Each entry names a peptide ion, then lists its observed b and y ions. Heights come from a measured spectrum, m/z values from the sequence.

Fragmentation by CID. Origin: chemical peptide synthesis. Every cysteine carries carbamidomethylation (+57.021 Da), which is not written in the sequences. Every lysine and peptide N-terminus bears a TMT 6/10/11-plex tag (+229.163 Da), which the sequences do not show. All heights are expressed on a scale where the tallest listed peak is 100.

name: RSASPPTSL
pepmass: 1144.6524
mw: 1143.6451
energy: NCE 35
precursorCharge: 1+
mass: [386.271, 417.234, 473.303, 514.287, 544.340, 601.319, 631.372, 728.425, 759.388, 825.478, 926.526, 1013.558]
I: [27, 4, 10, 100, 16, 21, 56, 6, 3, 4, 26, 68]
annotation: ["b1", "y4", "b2", "y5", "b3", "y6", "b4", "b5", "y8", "b6", "b7", "b8"]

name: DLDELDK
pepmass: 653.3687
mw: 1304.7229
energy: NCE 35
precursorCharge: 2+
mass: [345.197, 367.218, 376.276, 424.732, 458.281, 481.274, 491.303, 573.308, 604.387, 702.351, 733.429, 815.435, 848.456, 930.462, 961.540]
I: [21, 4, 100, 1, 11, 3, 15, 73, 23, 18, 57, 16, 19, 90, 20]
annotation: ["b1", "y4(2+)", "y1", "y5(2+)", "b2", "y6(2+)", "y2", "b3", "y3", "b4", "y4", "b5", "y5", "b6", "y6"]

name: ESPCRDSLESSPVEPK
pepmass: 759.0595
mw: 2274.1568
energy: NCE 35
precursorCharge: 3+
mass: [301.689, 359.213, 376.276, 399.750, 430.218, 443.266, 446.245, 473.328, 487.732, 531.248, 587.790, 602.371, 607.845, 652.311, 695.827, 701.440, 703.328, 739.343, 786.925, 787.870, 798.492, 837.404, 866.940, 885.524, 901.925, 915.467, 950.451, 958.983, 972.556, 974.456, 1061.488, 1101.599, 1174.572, 1214.683, 1301.715, 1303.615, 1390.647, 1416.742, 1477.679, 1673.800, 1802.843]
I: [1, 10, 14, 5, 3, 1, 8, 100, 33, 6, 11, 16, 1, 51, 17, 9, 7, 30, 2, 7, 41, 28, 2, 8, 91, 14, 5, 25, 17, 6, 26, 4, 2, 2, 8, 6, 2, 1, 6, 1, 3]
annotation: ["y3(2+)", "b1", "y1", "y5(2+)", "b5(2+)", "y6(2+)", "b2", "y2", "b6(2+)", "b7(2+)", "b8(2+)", "y3", "y9(2+)", "b9(2+)", "b10(2+)", "y4", "b4", "b11(2+)", "y12(2+)", "b12(2+)", "y5", "b13(2+)", "y13(2+)", "y6", "b14(2+)", "y14(2+)", "b15(2+)", "y15(2+)", "y7", "b6", "b7", "y8", "b8", "y9", "y10", "b9", "b10", "y11", "b11", "b13", "b14"]

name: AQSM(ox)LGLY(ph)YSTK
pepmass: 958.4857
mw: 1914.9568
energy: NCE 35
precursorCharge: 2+
mass: [301.207, 376.276, 429.266, 477.323, 516.298, 564.355, 663.333, 700.840, 727.419, 744.356, 776.417, 808.386, 833.439, 946.523, 970.448, 1083.532, 1140.554, 1189.553, 1253.638, 1352.616, 1400.673, 1439.648, 1487.705, 1540.696, 1615.764]
I: [17, 31, 26, 63, 25, 26, 34, 2, 34, 1, 47, 2, 12, 17, 31, 15, 100, 16, 47, 17, 10, 68, 19, 1, 1]
annotation: ["b1", "y1", "b2", "y2", "b3", "y3", "b4", "y9(2+)", "y4", "y10(2+)", "b5", "y11(2+)", "b6", "b7", "y5", "y6", "y7", "b8", "y8", "b9", "y9", "b10", "y10", "b11", "y11"]

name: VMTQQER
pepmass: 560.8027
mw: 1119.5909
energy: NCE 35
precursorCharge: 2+
mass: [175.119, 304.162, 329.239, 396.687, 432.220, 460.279, 661.326, 689.385, 792.367, 817.444, 946.487]
I: [36, 14, 57, 21, 21, 57, 43, 57, 100, 57, 100]
annotation: ["y1", "y2", "b1", "y6(2+)", "y3", "b2", "y5", "b4", "y6", "b5", "b6"]

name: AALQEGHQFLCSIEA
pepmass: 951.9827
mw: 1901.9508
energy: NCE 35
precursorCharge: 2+
mass: [301.207, 372.244, 468.759, 485.328, 532.788, 579.244, 606.322, 613.387, 662.864, 692.328, 709.822, 742.430, 786.396, 799.451, 839.397, 842.938, 907.459, 936.510, 1064.569, 1104.514, 1161.536, 1211.637, 1290.578, 1324.721]
I: [2, 5, 5, 5, 28, 5, 45, 8, 66, 3, 2, 74, 38, 8, 3, 20, 100, 23, 25, 3, 6, 18, 3, 26]
annotation: ["b1", "b2", "b7(2+)", "b3", "b8(2+)", "y5", "b9(2+)", "b4", "b10(2+)", "y6", "y12(2+)", "b5", "b12(2+)", "b6", "y7", "b13(2+)", "b14(2+)", "b7", "b8", "y9", "y10", "b9", "y11", "b10"]

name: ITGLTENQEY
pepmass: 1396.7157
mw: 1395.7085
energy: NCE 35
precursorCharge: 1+
mass: [444.302, 501.323, 553.225, 614.407, 715.455, 783.316, 844.498, 896.400, 953.421, 958.541, 1054.469, 1086.599, 1215.642]
I: [7, 12, 1, 25, 20, 1, 44, 1, 1, 39, 8, 61, 100]
annotation: ["b2", "b3", "y4", "b4", "b5", "y6", "b6", "y7", "y8", "b7", "y9", "b8", "b9"]

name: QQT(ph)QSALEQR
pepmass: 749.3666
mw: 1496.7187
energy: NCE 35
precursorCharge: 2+
mass: [303.178, 352.190, 358.229, 416.220, 432.220, 486.287, 506.727, 545.304, 570.756, 616.341, 667.301, 703.373, 795.360, 831.432, 882.392, 953.429, 1012.446, 1066.513, 1195.556, 1323.614]
I: [55, 2, 19, 1, 18, 19, 1, 20, 50, 28, 6, 44, 6, 100, 7, 7, 3, 19, 34, 8]
annotation: ["y2", "y6(2+)", "b1", "y7(2+)", "y3", "b2", "y8(2+)", "y4", "y9(2+)", "y5", "b3", "y6", "b4", "y7", "b5", "b6", "y8", "b7", "b8", "b9"]

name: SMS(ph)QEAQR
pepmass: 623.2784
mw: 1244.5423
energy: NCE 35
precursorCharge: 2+
mass: [175.119, 303.178, 316.162, 317.202, 374.215, 448.243, 465.181, 503.257, 615.241, 631.316, 798.314, 872.342, 929.355, 943.379, 1071.438]
I: [2, 9, 1, 9, 58, 14, 2, 16, 100, 38, 9, 35, 2, 14, 19]
annotation: ["y1", "y2", "y5(2+)", "b1", "y3", "b2", "y7(2+)", "y4", "b3", "y5", "y6", "b5", "y7", "b6", "b7"]

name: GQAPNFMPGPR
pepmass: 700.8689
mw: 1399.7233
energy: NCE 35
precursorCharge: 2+
mass: [272.172, 287.192, 329.193, 352.681, 409.703, 415.250, 426.246, 458.229, 486.287, 557.286, 583.340, 704.355, 818.398, 844.451, 915.451, 975.492, 986.488, 1072.545, 1114.546, 1129.566, 1226.619]
I: [2, 16, 2, 2, 8, 50, 37, 32, 50, 13, 4, 2, 6, 48, 95, 100, 42, 2, 10, 9, 9]
annotation: ["y2", "b1", "y3", "y6(2+)", "y7(2+)", "b2", "y4", "y8(2+)", "b3", "y5", "b4", "y6", "y7", "b6", "y8", "b7", "y9", "b8", "y10", "b9", "b10"]

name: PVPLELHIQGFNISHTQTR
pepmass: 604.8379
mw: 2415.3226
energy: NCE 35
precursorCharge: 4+
mass: [175.119, 276.167, 321.670, 327.223, 365.186, 368.525, 387.532, 404.225, 426.291, 430.218, 467.913, 478.749, 505.273, 508.311, 513.599, 523.344, 551.294, 564.853, 580.794, 594.308, 628.882, 632.003, 636.428, 638.026, 642.332, 644.823, 657.393, 664.353, 671.709, 697.376, 701.365, 714.395, 729.364, 730.927, 748.078, 765.471, 769.895, 787.948, 826.437, 842.448, 844.490, 878.555, 888.006, 890.958, 947.500, 956.491, 996.026, 1015.614, 1045.561, 1103.559, 1128.698, 1160.581, 1288.639]
I: [2, 2, 9, 1, 13, 1, 3, 11, 19, 5, 4, 6, 48, 73, 28, 10, 100, 28, 24, 19, 23, 21, 54, 14, 40, 25, 33, 8, 9, 19, 66, 7, 51, 39, 15, 68, 26, 93, 4, 8, 30, 55, 18, 2, 4, 4, 7, 3, 2, 1, 3, 3, 1]
annotation: ["y1", "y2", "y5(2+)", "b1", "y6(2+)", "y9(3+)", "y10(3+)", "y3", "b2", "y11(3+)", "y12(3+)", "y8(2+)", "y4", "b7(2+)", "y13(3+)", "b3", "y14(3+)", "b8(2+)", "y10(2+)", "y15(3+)", "b9(2+)", "y16(3+)", "b4", "b15(3+)", "y5", "y11(2+)", "b10(2+)", "y17(3+)", "b16(3+)", "y18(3+)", "y12(2+)", "b17(3+)", "y6", "b11(2+)", "b18(3+)", "b5", "y13(2+)", "b12(2+)", "y14(2+)", "y7", "b13(2+)", "b6", "b14(2+)", "y15(2+)", "y16(2+)", "y8", "y17(2+)", "b7", "y18(2+)", "y9", "b8", "y10", "y11"]

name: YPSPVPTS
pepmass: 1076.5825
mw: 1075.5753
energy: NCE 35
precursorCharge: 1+
mass: [304.150, 393.234, 403.219, 490.286, 500.271, 577.318, 684.356, 773.440, 870.492, 971.540]
I: [2, 18, 1, 1, 8, 18, 37, 100, 1, 16]
annotation: ["y3", "b1", "y4", "b2", "y5", "b3", "y7", "b5", "b6", "b7"]